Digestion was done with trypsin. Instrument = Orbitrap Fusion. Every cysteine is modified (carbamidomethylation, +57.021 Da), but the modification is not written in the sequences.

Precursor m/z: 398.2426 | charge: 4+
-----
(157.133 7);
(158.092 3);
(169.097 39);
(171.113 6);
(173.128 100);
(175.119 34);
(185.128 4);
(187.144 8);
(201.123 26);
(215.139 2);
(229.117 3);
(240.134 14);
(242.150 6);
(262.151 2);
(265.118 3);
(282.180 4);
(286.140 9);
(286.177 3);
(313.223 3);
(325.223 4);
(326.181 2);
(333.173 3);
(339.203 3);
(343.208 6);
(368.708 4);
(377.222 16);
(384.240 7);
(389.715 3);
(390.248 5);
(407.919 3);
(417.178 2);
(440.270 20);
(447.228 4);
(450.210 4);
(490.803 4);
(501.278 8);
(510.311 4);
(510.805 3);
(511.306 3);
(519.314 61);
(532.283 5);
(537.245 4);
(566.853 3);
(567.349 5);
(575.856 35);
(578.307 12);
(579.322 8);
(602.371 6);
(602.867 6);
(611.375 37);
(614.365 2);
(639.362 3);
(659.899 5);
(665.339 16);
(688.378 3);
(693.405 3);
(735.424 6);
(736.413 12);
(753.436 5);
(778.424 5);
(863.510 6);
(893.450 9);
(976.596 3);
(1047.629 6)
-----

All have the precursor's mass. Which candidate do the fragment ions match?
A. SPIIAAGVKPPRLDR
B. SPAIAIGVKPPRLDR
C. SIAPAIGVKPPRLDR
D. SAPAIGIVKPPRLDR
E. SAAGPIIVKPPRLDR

The answer is C, SIAPAIGVKPPRLDR. b and y ion matches: 5 for A, 9 for B, 12 for C, 6 for D and 4 for E.

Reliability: confident
Peak assignments:
ion	m/z
int(IA-CO)	157.13
y1-NH3	158.09
int(AP)	169.10
int(IG)	171.11
a2	173.13
y1	175.12
int(IA)	185.13
b2	201.12
int(LD)	229.12
int(APA)	240.13
int(AIG)	242.15
int(IAP)	282.18
int(VKP)	325.22
int(PAIG)	339.20
y6-NH3^2	368.71
y6^2	377.22
y10^3	384.24
y11^3	407.92
y12^3	440.27
y8^2	490.80
y9-H2O^2	510.31
y9-NH3^2	510.81
y9-NH3^2 13C	511.31
y9^2	519.31
y10-H2O^2	566.85
y10^2	575.86
int(PPRLD)	579.32
y11-H2O^2	602.37
y11-NH3^2	602.87
y11^2	611.38
y5-NH3	639.36
y12^2	659.90
y6-H2O	735.42
y6-NH3	736.41
y6	753.44